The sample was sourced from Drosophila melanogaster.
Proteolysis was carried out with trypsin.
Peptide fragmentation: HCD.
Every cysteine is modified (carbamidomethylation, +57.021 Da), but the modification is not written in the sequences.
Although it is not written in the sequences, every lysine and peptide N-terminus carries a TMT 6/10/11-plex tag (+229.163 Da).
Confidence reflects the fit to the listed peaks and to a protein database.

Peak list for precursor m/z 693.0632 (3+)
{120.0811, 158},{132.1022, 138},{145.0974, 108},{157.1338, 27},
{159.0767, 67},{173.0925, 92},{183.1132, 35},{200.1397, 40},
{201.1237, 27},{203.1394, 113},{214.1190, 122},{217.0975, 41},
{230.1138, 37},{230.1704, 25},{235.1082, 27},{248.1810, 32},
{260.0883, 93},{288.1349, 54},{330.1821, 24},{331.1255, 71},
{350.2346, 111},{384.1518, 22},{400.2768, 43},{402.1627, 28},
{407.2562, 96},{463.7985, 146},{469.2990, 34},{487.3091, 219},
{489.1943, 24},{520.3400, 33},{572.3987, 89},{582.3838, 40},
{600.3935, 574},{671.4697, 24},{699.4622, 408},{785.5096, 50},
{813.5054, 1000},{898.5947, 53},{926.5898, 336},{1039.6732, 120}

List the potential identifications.
1) GLSIVNLLFSAASGDVTAL (0.99)

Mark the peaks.
132.10 = y1 +L | 203.14 = y2 +A | 400.28 = b2 +GL | 487.31 = b3 +S | 600.39 = b4 +I | 699.46 = b5 +V | 813.51 = b6 +N | 926.59 = b7 +L | 1039.67 = b8 +L | 469.30 = b3-H2O | 582.38 = b4-H2O | 572.40 = a4 | 671.47 = a5 | 785.51 = a6 | 898.59 = a7 | 145.10 = internal TA-CO | 159.08 = internal SA | 173.09 = internal TA | 183.11 = internal LS-H2O | 201.12 = internal LS | 214.12 = internal VN | 217.10 = internal FS-H2O | 230.11 = internal SAA | 235.11 = internal FS | 260.09 = internal SGD | 331.13 = internal ASGD | 120.08 = imm(F) | 230.17 = tag ion

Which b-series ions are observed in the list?
b2, b3, b4, b5, b6, b7 and b8.

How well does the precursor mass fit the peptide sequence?
m/z (calc) = 693.0629; error = +0.4 ppm.